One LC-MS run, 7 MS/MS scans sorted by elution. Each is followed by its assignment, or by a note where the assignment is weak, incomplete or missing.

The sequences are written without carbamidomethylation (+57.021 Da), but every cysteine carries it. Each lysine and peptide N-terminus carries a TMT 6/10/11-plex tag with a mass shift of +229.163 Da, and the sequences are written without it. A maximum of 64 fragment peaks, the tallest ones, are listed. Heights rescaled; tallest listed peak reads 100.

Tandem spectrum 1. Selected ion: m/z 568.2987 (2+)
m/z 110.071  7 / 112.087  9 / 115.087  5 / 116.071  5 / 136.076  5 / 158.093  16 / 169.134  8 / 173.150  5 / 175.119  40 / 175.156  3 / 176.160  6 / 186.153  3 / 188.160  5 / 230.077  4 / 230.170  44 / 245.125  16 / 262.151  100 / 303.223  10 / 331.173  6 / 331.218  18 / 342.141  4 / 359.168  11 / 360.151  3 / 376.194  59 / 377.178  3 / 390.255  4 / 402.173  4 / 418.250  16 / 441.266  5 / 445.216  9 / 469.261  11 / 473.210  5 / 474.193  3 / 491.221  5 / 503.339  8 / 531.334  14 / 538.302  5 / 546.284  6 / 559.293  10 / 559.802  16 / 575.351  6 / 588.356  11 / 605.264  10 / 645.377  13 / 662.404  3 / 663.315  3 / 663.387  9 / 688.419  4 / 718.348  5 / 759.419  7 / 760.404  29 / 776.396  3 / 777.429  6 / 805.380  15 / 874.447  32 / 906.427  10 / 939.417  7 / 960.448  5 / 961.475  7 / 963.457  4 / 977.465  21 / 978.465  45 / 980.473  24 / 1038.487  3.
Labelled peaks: 112.087 -> immonium R-NH3 | 158.093 -> y1-NH3 | 175.119 -> y1 | 230.077 -> int NN[+0.9840] | 230.170 -> cleaved tag | 245.125 -> y2-NH3 | 262.151 -> y2 | 303.223 -> a1 | 331.218 -> b1 | 359.168 -> y3-H2O | 360.151 -> y3-NH3 | 377.178 -> y3 | 390.255 -> a2 | 418.250 -> b2 | 473.210 -> y4-H2O | 474.193 -> y4-NH3 | 491.221 -> y4 | 503.339 -> a3 | 531.334 -> b3 | 559.293 -> parent-H2O^2 | 588.356 -> b4 | 605.264 -> y6 | 645.377 -> b5 | 718.348 -> y7 | 759.419 -> b6 | 805.380 -> y8 | 874.447 -> b7 | 961.475 -> b8
First choice: TSLGGNN[+0.9840]SR (prob. 0.70) / TSLGGN[+0.9840]NSR (prob. 0.25)
Positional isomers that this scan does not fully resolve.

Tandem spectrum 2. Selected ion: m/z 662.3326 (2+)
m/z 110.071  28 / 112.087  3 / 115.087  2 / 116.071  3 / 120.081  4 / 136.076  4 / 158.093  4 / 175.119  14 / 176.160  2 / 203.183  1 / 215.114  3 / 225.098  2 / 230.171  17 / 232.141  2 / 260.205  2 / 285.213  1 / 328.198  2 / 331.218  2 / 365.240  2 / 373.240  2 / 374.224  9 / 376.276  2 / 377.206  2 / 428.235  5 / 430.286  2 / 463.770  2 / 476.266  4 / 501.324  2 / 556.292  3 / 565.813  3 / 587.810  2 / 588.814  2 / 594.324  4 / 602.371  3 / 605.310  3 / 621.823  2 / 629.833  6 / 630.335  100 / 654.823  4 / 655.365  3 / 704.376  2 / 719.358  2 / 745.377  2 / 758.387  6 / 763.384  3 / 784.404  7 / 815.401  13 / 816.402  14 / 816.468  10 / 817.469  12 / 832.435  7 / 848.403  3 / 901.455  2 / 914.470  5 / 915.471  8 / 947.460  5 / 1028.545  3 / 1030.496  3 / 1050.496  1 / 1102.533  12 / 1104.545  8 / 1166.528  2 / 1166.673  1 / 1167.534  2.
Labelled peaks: 112.087 -> immonium R-NH3 | 158.093 -> y1-NH3 | 175.119 -> y1 | 215.114 -> y2-NH3 | 230.171 -> cleaved tag | 232.141 -> y2 | 328.198 -> y3-NH3 | 377.206 -> b1 | 428.235 -> b2-CH4SO | 476.266 -> y4 | 556.292 -> b3-CH4SO | 605.310 -> y5 | 630.335 -> parent-CH4SO^2 | 655.365 -> b4-CH4SO | 704.376 -> y6 | 719.358 -> b4 | 784.404 -> b5-CH4SO | 815.401 -> y7-NH3 | 832.435 -> y7 | 848.403 -> b5 | 947.460 -> y8
First choice: M[+15.9949]N[+0.9840]QVEMLGR (prob. 0.98)

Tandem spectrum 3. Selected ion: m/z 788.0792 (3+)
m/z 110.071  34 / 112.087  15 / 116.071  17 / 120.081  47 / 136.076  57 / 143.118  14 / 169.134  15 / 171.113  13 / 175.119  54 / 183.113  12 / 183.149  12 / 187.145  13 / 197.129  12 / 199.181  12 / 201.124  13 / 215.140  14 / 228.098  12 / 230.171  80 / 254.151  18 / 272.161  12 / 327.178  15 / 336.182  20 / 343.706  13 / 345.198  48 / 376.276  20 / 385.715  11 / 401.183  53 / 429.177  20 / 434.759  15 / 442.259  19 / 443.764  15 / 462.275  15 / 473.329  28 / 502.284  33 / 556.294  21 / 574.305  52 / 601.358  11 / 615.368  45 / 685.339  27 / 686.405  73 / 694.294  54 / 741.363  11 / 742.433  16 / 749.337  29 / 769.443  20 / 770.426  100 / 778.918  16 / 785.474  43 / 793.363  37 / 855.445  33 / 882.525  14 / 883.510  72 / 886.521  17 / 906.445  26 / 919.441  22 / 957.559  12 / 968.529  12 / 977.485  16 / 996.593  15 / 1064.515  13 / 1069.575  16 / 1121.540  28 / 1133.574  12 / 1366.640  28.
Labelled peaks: 112.087 -> immonium R-NH3 | 175.119 -> y1 | 230.171 -> cleaved tag | 254.151 -> int SAL-H2O | 272.161 -> int SAL | 345.198 -> b1 | 556.294 -> b4-H2O | 574.305 -> b4 | 694.294 -> y7 | 742.433 -> a6 | 770.426 -> b6 | 793.363 -> y8 | 883.510 -> b7 | 906.445 -> y9 | 977.485 -> y10 | 996.593 -> b8 | 1064.515 -> y11 | 1121.540 -> y12 | 1366.640 -> y15
First choice: N[+0.9840]AASPVLIGSTGSALVGTCGGSR (prob. 0.99)

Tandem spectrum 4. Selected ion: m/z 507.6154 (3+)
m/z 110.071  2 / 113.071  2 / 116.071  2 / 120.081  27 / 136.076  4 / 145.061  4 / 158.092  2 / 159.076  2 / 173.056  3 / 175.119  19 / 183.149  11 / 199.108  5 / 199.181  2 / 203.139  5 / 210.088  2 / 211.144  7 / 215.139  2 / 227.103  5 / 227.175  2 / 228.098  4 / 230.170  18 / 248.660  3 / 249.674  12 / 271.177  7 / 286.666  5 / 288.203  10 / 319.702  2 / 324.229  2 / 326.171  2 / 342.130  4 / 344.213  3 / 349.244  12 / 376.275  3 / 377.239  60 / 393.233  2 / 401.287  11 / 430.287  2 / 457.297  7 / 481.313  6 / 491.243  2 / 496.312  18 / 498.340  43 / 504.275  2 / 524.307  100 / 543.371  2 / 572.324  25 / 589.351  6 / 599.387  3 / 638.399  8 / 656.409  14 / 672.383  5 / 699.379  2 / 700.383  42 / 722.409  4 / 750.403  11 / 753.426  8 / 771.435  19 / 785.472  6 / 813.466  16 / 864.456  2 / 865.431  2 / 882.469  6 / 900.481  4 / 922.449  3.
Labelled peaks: 120.081 -> immonium F | 145.061 -> int N[+0.9840]G-CO | 158.092 -> y1-NH3 | 159.076 -> int GT | 173.056 -> int N[+0.9840]G | 175.119 -> y1 | 183.149 -> int PI-CO | 199.108 -> int TP | 199.181 -> int IL-CO | 211.144 -> int PI | 227.103 -> int PE | 227.175 -> int IL | 230.170 -> cleaved tag | 249.674 -> y4^2 | 271.177 -> y2-NH3 | 288.203 -> y2 | 319.702 -> y6-H2O^2 | 324.229 -> int PIL | 342.130 -> int PEN[+0.9840] | 349.244 -> a1 | 377.239 -> b1 | 401.287 -> y3 | 481.313 -> y4-NH3 | 496.312 -> a2 | 498.340 -> y4 | 524.307 -> b2 | 599.387 -> y5 | 638.399 -> y6-H2O | 656.409 -> y6 | 722.409 -> a4 | 750.403 -> b4 | 753.426 -> y7-H2O | 771.435 -> y7 | 865.431 -> b5 | 882.469 -> y8-H2O | 900.481 -> y8 | 922.449 -> b6
First choice: FFPEN[+0.9840]GTPILR (prob. 0.99)

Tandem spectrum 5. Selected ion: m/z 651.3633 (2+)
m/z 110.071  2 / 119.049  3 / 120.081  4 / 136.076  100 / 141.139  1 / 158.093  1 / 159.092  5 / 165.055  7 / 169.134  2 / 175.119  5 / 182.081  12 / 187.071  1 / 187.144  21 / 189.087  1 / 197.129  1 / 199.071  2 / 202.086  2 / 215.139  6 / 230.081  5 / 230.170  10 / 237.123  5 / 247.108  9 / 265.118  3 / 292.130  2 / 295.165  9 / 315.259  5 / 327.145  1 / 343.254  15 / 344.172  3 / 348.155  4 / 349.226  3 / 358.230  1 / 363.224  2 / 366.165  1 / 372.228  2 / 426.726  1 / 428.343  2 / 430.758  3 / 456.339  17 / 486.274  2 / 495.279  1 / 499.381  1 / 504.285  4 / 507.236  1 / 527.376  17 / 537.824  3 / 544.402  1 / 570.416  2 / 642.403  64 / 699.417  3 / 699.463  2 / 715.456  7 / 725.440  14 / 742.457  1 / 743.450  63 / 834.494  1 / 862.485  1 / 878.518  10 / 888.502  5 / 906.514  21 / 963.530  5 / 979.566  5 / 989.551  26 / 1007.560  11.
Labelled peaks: 136.076 -> immonium Y | 182.081 -> y1 | 187.071 -> int AD | 187.144 -> int TL-CO | 197.129 -> int TL-H2O | 215.139 -> int TL | 230.170 -> cleaved tag | 237.123 -> int TY-CO | 247.108 -> int TY-H2O | 265.118 -> int TY | 295.165 -> y2 | 315.259 -> a1 | 343.254 -> b1 | 348.155 -> int TYT-H2O | 366.165 -> int TYT | 428.343 -> a2 | 456.339 -> b2 | 499.381 -> a3 | 527.376 -> b3 | 642.403 -> b4 | 715.456 -> a5 | 725.440 -> b5-H2O | 743.450 -> b5 | 878.518 -> a6 | 888.502 -> b6-H2O | 906.514 -> b6 | 979.566 -> a7 | 989.551 -> b7-H2O | 1007.560 -> b7
First choice: LLADTYTLY (prob. 0.99)

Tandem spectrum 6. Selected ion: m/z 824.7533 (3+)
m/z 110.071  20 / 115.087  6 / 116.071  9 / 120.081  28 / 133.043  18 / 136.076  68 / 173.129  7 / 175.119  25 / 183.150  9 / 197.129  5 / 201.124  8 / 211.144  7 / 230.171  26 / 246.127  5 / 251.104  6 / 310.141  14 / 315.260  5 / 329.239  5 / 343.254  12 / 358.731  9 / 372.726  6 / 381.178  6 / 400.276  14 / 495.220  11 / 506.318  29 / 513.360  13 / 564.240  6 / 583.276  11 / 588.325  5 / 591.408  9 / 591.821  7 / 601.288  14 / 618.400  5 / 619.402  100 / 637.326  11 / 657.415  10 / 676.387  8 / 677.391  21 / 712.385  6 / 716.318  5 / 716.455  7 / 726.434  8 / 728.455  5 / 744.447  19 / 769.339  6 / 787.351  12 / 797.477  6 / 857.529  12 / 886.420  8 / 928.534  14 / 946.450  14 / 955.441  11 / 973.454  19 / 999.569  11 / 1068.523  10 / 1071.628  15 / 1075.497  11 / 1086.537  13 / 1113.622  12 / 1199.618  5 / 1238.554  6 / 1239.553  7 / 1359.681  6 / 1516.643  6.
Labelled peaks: 110.071 -> immonium H | 133.043 -> immonium C(cam) | 136.076 -> immonium Y | 173.129 -> int LS-CO | 175.119 -> y1 | 183.150 -> int LP-CO | 201.124 -> int LS | 211.144 -> int LP | 230.171 -> cleaved tag | 310.141 -> int PPD | 315.260 -> a1 | 343.254 -> b1 | 381.178 -> int PPDA | 495.220 -> int PPDAN | 506.318 -> b2 | 583.276 -> y4-H2O | 591.408 -> a3 | 601.288 -> y4 | 619.402 -> b3 | 716.318 -> y5 | 716.455 -> b4 | 769.339 -> y6-H2O | 787.351 -> y6 | 886.420 -> y7 | 928.534 -> b6 | 955.441 -> y8-H2O | 973.454 -> y8 | 999.569 -> b7 | 1068.523 -> y9-H2O | 1086.537 -> y9 | 1113.622 -> b8 | 1199.618 -> y10
First choice: IYLPPDANCLLSVADH[+15.9949]CLR (prob. 0.40)

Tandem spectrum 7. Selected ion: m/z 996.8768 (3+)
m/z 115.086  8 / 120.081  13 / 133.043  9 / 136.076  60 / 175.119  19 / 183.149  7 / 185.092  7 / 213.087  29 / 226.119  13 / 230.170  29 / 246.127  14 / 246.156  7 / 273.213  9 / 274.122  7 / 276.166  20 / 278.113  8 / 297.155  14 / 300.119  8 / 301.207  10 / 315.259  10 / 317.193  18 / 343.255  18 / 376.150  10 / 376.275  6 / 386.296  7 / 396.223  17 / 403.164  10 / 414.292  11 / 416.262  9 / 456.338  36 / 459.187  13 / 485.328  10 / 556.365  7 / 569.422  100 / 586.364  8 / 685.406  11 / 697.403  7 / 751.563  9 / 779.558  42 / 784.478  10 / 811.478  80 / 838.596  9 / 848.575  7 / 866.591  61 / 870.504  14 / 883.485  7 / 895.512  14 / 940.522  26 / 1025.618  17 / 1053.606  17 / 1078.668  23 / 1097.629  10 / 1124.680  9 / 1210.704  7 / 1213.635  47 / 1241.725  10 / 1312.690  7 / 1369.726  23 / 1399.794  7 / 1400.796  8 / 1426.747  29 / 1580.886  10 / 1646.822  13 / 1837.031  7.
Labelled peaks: 133.043 -> immonium C(cam) | 136.076 -> immonium Y | 175.119 -> y1 | 185.092 -> int SP | 213.087 -> int PD | 226.119 -> int PQ | 230.170 -> cleaved tag | 246.127 -> int CL-CO | 246.156 -> y2 | 274.122 -> int CL | 278.113 -> int GYG | 297.155 -> int PQA | 300.119 -> int SPD | 315.259 -> a1 | 317.193 -> y3 | 343.255 -> b1 | 376.150 -> int PDY | 396.223 -> int PQAV | 403.164 -> int CLE | 416.262 -> y4 | 456.338 -> b2 | 569.422 -> b3 | 586.364 -> y6 | 697.403 -> y7-NH3 | 751.563 -> a5 | 779.558 -> b5 | 811.478 -> y8 | 838.596 -> a6 | 848.575 -> b6-H2O | 866.591 -> b6 | 940.522 -> y9 | 1053.606 -> y10 | 1078.668 -> b8 | 1213.635 -> y11 | 1241.725 -> b9 | 1369.726 -> y13 | 1399.794 -> b11 | 1400.796 -> b11+i | 1426.747 -> y14 | 1646.822 -> y16
First choice: ILLPLSPDYTGYGGVCLEPQAVVAAR (prob. 0.99)

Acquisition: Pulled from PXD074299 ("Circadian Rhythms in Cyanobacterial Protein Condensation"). Sample organism: Synechococcus elongatus PCC 7942 = FACHB-805. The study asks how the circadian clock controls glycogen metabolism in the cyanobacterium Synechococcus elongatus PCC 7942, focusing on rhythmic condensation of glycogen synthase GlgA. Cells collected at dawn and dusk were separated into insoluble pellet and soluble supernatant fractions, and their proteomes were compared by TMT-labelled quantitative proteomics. Sample conditions: strain: PCC 7942; time: dawn; extract: soluble supernatant fraction. The sample was digested using trypsin. Acquisition details: instrument Orbitrap Fusion Lumos, fragmentation HCD.